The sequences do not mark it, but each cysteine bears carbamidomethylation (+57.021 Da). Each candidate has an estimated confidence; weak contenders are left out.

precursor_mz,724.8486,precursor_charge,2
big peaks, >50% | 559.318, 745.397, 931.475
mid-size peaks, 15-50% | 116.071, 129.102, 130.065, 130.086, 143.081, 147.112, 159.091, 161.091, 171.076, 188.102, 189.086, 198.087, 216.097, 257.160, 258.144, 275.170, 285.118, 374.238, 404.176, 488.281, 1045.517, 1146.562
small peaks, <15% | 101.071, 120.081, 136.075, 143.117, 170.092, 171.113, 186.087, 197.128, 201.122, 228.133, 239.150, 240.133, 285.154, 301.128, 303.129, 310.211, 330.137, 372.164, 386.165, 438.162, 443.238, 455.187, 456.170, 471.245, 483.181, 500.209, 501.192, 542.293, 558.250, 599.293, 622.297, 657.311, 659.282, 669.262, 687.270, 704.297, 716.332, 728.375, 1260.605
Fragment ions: y1 = 147.112, y2 = 275.170, y3 = 374.238, y4 = 488.281, y5 = 559.318, y6 = 745.397, y7 = 931.475, y8 = 1045.517, y9 = 1146.562, y10 = 1260.605, b2 = 189.086, b3 = 303.129, b4 = 404.176, b6 = 704.297, y1-H2O = 129.102, y1-NH3 = 130.086, y2-H2O = 257.160, y2-NH3 = 258.144, y5-NH3 = 542.293, y6-NH3 = 728.375, y10-NH3^2 = 622.297, b2-H2O = 171.076, b3-H2O = 285.118, b4-H2O = 386.165, b5-H2O = 500.209, b5-NH3 = 501.192, b6-NH3 = 687.270, a2 = 161.091, prec-NH3^2 = 716.332, internal-AN = 186.087, internal-TN-CO = 188.102, internal-TN-H2O = 198.087, internal-TN = 216.097, internal-VQ = 228.133, internal-ANV = 285.154, internal-NW = 301.128, internal-NTN = 330.137, internal-WAN = 372.164, imm. Q = 101.071, imm. W = 159.091
Hits: {"STNTNWWANVQK": 0.99}
PTMs: none
Molecular formula: C64H93N19O20
Share of listed intensity explained: 80%
Cleavages seen: 10 of 11

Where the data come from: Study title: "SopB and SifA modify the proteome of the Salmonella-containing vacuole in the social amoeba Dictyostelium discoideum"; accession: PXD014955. Species in the dataset: Dictyostelium discoideum and Salmonella enterica subsp. enterica serovar Typhimurium str. 14028S. Conditions of this sample: fraction: gel slice 6. Digestion was done with trypsin. The peptide ions were fragmented by HCD; the mass spectrometer was Q Exactive.